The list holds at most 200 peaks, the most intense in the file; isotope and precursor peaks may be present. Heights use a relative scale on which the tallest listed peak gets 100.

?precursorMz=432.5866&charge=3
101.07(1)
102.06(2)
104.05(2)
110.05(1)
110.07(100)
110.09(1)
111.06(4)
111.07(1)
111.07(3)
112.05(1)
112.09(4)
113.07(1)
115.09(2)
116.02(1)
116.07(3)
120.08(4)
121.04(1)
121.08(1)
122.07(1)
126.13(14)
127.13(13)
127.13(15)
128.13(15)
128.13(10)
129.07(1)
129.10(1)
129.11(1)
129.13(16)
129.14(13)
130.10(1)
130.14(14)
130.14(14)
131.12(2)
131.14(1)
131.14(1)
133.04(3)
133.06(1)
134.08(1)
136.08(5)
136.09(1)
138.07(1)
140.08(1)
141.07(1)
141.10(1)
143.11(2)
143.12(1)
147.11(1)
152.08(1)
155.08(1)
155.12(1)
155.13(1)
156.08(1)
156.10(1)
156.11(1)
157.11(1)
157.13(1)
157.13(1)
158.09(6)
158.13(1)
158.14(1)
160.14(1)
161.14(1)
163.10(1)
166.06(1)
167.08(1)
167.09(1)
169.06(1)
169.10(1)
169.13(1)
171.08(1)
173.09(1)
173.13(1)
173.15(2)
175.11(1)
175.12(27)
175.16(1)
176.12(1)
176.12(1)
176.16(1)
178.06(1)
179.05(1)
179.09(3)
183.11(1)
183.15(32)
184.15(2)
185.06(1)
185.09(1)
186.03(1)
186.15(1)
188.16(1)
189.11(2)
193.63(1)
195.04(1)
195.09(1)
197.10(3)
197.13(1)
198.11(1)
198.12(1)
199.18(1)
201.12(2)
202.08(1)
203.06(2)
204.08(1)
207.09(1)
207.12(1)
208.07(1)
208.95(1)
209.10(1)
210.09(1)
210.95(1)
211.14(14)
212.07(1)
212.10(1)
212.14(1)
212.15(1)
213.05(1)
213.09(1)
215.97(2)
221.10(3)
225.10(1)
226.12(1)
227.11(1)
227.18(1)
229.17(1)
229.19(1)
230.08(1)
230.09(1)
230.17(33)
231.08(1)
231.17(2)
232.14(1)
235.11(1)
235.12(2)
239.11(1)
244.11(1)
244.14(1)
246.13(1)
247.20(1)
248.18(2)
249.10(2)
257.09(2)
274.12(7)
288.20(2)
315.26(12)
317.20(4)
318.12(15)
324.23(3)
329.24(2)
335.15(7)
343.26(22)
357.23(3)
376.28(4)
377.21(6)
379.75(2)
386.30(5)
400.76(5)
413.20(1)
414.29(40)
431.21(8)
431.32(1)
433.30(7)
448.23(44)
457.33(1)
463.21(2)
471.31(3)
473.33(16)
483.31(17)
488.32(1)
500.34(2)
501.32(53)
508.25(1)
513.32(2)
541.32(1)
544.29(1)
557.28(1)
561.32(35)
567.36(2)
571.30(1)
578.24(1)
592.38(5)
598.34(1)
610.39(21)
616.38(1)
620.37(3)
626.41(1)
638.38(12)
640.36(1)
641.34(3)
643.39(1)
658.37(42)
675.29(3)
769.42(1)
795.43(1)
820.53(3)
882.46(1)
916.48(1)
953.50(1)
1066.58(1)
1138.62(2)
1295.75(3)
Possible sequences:
#1 (tmt)-IASHPILC(cam)R, very strong, 99%
Modifications: a TMT 6/10/11-plex tag on the N-terminus and carbamidomethylation on C8
Molecular formula: C54[13C]4H99N16[15N]O14S
Theoretical neutral mass: 1294.7383 Da
Mass error: -0.2 ppm
Explained intensity: 80%
Source protein: Sorting nexin-4 (SNX4, O95219)
Protein positions: 165-173
Neutral mass: 1294.738 Da
Stretches of unproven order: none
Ions assigned: imm. H 110.07, imm. R-NH3 112.09, reporter 126.13, reporter 127.13, reporter 127.13, reporter 128.13, reporter 128.13, imm. R 129.11, reporter 129.13, reporter 129.14, reporter 130.14, reporter 130.14, reporter 131.14, reporter 131.14, imm. C(cam) 133.04, y1-H2O 157.11, y1-NH3 158.09, y1 175.12, y1 13C 176.12, int. PI-CO 183.15, int. PI-CO 13C 184.15, int. SH-CO 197.10, int. IL-CO 199.18, int. SH-H2O 207.09, int. PI 211.14, int. SH 225.10, int. IL 227.18, intact tag 230.17, intact tag 13C 231.17, int. HP 235.12, int. LC(cam)-CO 246.13, int. LC(cam) 274.12, a1 315.26, y2-NH3 318.12, int. PIL 324.23, y2 335.15, b1 343.26, a2 386.30, b2 414.29, y3 448.23, a3 473.33, b3-H2O 483.31, b3 501.32, y4-NH3 544.29, y4 561.32, a4 610.39, b4-H2O 620.37, b4 638.38, y5-NH3 641.34, y5 658.37, y6 795.43, y7 882.46, y8 953.50, parent 1295.75

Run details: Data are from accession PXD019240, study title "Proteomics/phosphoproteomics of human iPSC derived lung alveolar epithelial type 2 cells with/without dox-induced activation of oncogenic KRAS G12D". Taxon: Homo sapiens. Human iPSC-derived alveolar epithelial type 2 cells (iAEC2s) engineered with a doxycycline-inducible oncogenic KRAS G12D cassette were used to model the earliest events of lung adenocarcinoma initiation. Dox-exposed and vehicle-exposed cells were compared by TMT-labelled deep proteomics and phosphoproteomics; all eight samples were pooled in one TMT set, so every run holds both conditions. Conditions of this sample: strain: iPSC line with NKX2-1 GFP and SFTPC tdTomato reporters; material: iPSC-derived alveolar epithelial type 2 cells; genotype: doxycycline-inducible KRAS G12D in AAVS1; extract: whole proteome; tmt mix: doxycycline vs vehicle. The proteins were cleaved with trypsin. Note that the instrument was Q Exactive HF-X. Note that fragments of known charge are reported as if singly charged.